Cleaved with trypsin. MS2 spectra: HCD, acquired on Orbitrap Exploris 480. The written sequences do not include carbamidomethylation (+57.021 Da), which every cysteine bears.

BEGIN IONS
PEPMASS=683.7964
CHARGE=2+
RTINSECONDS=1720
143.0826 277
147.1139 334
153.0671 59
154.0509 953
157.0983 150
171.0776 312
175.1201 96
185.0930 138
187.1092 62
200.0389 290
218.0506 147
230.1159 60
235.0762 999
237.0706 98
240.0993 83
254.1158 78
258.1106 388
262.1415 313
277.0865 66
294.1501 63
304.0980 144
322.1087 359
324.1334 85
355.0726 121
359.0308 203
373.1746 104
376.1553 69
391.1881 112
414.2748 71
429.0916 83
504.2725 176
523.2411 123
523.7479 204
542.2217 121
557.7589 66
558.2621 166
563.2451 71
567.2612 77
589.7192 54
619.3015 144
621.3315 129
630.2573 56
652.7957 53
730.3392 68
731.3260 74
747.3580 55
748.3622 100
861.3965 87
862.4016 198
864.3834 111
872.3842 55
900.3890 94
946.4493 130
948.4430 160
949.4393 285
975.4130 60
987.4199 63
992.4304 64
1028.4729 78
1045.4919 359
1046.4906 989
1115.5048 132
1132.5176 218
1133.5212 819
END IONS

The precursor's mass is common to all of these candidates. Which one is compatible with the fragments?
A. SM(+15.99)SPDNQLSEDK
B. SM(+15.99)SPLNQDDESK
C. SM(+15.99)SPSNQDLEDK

C

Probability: 0.99
Peak labels:
147.1139 → y1+
171.0776 → b2-CH4SO+
235.0762 → b2+
258.1106 → b3-CH4SO+
262.1415 → y2+
304.0980 → b3-H2O+
322.1087 → b3+
373.1746 → y3-H2O+
391.1881 → y3+
504.2725 → y4+
523.2411 → y9++
542.2217 → int(PSNQD)
557.7589 → y10-H2O++
619.3015 → y5+
730.3392 → y6-NH3+
747.3580 → y6+
861.3965 → y7+
948.4430 → y8+
1028.4729 → y9-NH3+
1045.4919 → y9+
1115.5048 → y10-NH3+
1132.5176 → y10+